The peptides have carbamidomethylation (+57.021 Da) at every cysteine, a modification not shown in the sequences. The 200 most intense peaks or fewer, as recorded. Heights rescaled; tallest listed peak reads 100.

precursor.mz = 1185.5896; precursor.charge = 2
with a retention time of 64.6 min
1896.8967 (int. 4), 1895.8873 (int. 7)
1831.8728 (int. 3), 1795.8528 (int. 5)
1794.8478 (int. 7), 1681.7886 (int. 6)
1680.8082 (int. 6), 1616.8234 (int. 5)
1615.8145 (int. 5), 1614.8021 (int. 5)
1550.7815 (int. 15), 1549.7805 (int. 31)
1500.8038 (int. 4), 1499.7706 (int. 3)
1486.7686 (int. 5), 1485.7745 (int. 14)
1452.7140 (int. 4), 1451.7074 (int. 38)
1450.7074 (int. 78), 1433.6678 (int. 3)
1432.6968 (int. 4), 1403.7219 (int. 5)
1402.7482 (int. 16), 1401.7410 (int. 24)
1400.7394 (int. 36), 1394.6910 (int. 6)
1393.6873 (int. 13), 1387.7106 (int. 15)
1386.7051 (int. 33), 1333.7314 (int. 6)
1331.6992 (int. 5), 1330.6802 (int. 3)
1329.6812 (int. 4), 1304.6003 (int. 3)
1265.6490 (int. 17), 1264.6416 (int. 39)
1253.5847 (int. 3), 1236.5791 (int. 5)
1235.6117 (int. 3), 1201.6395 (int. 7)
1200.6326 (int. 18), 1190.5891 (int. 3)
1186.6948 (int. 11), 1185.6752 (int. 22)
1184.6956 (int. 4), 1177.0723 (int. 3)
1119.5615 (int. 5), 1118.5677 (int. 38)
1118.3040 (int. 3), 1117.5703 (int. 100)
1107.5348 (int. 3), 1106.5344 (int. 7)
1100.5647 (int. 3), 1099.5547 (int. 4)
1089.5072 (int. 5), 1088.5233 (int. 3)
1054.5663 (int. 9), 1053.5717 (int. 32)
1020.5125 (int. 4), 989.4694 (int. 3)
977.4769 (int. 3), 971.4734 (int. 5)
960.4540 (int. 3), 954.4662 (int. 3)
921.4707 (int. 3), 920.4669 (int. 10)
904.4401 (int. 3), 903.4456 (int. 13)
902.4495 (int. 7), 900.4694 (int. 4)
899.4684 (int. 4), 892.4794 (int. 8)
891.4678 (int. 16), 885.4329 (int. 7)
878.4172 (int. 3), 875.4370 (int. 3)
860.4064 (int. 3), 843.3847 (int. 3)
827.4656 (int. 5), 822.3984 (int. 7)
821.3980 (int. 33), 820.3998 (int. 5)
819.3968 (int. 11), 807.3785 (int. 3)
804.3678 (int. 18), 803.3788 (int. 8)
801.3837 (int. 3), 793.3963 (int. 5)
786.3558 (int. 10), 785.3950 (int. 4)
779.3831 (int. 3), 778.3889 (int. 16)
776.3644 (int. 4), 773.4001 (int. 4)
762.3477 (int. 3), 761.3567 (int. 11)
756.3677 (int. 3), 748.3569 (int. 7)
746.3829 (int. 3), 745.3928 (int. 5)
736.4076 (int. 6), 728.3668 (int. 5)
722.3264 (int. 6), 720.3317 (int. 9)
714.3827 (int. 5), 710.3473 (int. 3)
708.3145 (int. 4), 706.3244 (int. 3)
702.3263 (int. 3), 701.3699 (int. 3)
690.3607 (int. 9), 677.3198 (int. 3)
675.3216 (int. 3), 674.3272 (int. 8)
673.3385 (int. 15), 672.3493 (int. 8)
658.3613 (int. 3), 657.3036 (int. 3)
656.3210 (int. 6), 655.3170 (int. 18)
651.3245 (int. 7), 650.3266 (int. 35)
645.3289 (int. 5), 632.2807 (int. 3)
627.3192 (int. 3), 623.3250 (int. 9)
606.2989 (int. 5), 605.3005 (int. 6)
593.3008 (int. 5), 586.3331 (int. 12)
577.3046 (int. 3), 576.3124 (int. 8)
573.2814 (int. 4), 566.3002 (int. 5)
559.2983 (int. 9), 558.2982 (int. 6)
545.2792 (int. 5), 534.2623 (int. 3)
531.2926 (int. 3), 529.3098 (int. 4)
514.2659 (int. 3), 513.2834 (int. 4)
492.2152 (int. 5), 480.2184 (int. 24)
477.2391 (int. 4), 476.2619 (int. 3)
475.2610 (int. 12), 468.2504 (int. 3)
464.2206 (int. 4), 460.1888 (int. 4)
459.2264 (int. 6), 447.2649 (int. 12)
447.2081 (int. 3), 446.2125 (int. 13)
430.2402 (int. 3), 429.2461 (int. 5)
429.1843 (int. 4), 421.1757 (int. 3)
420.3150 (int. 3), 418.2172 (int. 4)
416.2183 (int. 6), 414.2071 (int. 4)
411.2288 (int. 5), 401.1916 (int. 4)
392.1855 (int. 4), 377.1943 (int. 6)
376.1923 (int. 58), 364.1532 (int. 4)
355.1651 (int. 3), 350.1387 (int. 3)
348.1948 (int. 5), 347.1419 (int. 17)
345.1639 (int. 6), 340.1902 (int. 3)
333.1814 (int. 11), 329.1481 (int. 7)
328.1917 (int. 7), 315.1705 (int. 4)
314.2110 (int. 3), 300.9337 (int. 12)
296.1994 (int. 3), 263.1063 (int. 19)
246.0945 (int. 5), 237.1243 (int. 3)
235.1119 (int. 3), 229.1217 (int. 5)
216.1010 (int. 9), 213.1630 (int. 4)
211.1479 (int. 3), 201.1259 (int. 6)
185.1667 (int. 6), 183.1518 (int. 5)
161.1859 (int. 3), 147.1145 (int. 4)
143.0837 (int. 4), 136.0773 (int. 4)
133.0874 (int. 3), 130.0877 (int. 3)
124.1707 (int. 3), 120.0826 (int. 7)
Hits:
* FDLVTNMVGEFPELQGIM[Oxidation]GEK (99%)
Modified residues: oxidation on M18
Monoisotopic mass: 2369.1283 Da
Matched intensity: 63%
Measured neutral mass: 2369.165 Da
Order not fixed by the main ion series: F1-D2, G19-E20
What each peak is: y1 (147.1145) | y3 (333.1814) | y4 (480.2184) | y5 (593.3008) | y6 (650.3266) | y7 (778.3889) | y8 (891.4678) | y9 (1020.5125) | y10 (1117.5703) | y11 (1264.6416) | y12 (1393.6873) | y13 (1450.7074) | y14 (1549.7805) | y15 (1680.8082) | y16 (1794.8478) | b2 (263.1063) | b3 (376.1923) | b4 (475.2610) | b5 (576.3124) | b6 (690.3607) | b7 (821.3980) | b8 (920.4669) | b10 (1106.5344) | y1-NH3 (130.0877) | y3-H2O (315.1705) | y4-CH4SO (416.2183) | y7-CH4SO (714.3827) | y7-NH3 (761.3567) | y10-CH4SO (1053.5717) | y10-H2O (1099.5547) | y12-CH4SO (1329.6812) | y13-CH4SO (1386.7051) | y13-H2O (1432.6968) | y13-NH3 (1433.6678) | y14-CH4SO (1485.7745) | y15-CH4SO (1616.8234) | b5-H2O (558.2982) | b6-H2O (672.3493) | b7-H2O (803.3788) | b7-NH3 (804.3678) | b8-H2O (902.4495) | b8-NH3 (903.4456) | b9-NH3 (960.4540) | b10-H2O (1088.5233) | b10-NH3 (1089.5072) | b11-NH3 (1236.5791) | a2 (235.1119) | a3 (348.1948) | a4 (447.2649) | a7 (793.3963) | prec-NH3²⁺ (1177.0723) | internal LV-CO (185.1667) | internal VT (201.1259) | internal LV (213.1630) | internal TN (216.1010) | internal DL (229.1217) | internal NM (246.0945) | internal LVT-H2O (296.1994) | internal LVT (314.2110) | internal DLV (328.1917) | internal PEL (340.1902) | internal NMV (345.1639) | internal TNM (347.1419) | internal VTNM (446.2125) | internal PELQ (468.2504) | imm(F) (120.0826) | b3 iso1 (377.1943) | b4 iso1 (476.2619) | y6 iso1 (651.3245) | b7 iso1 (822.3984) | b8 iso1 (921.4707) | y10-CH4SO iso1 (1054.5663) | y10-H2O iso1 (1100.5647) | b10 iso1 (1107.5348) | y10 iso1 (1118.5677) | y10 iso2 (1119.5615) | y11 iso1 (1265.6490) | y12-CH4SO iso1 (1330.6802) | y13-CH4SO iso1 (1387.7106) | y12 iso1 (1394.6910) | y13 iso1 (1451.7074) | y13 iso2 (1452.7140) | y14-CH4SO iso1 (1486.7686) | y14 iso1 (1550.7815) | y16 iso1 (1795.8528)

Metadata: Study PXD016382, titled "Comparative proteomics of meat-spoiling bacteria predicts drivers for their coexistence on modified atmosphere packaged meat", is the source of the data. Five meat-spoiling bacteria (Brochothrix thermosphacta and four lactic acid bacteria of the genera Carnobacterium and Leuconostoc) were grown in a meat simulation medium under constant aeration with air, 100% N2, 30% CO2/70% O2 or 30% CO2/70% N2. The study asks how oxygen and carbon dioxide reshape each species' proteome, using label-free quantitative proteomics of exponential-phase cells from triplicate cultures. Sample details: material: bacterial cells; medium: meat simulation medium; time: exponential growth phase. Peptides were generated by digestion with trypsin. These are HCD spectra acquired on Q Exactive HF-X.